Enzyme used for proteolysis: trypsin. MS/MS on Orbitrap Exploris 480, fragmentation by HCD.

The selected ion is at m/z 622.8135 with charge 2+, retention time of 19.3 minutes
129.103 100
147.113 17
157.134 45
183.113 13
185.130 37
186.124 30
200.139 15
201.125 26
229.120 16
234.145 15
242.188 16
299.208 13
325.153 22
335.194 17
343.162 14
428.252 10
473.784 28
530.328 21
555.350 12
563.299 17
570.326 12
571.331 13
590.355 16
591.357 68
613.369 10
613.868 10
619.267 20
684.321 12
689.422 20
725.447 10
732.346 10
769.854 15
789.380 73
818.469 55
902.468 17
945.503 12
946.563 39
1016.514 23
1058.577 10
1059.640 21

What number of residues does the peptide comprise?
11 residues.

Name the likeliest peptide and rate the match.
EVNLGLEEREG
Reliability: 0.99

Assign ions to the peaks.
201.125 a2
229.120 b2
325.153 b3-H2O
343.162 b3
619.267 y5
732.346 y6
789.380 y7
902.468 y8
1016.514 y9
Probably mixed in: AIIKEVALATSK, charge 2, m/z 622.39; its peaks: y1 147.113, b2 185.130, y2 234.145, y3 335.194, b5 555.350, y6 590.355, y7 689.422, y8 818.469, y9 946.563, y10 1059.640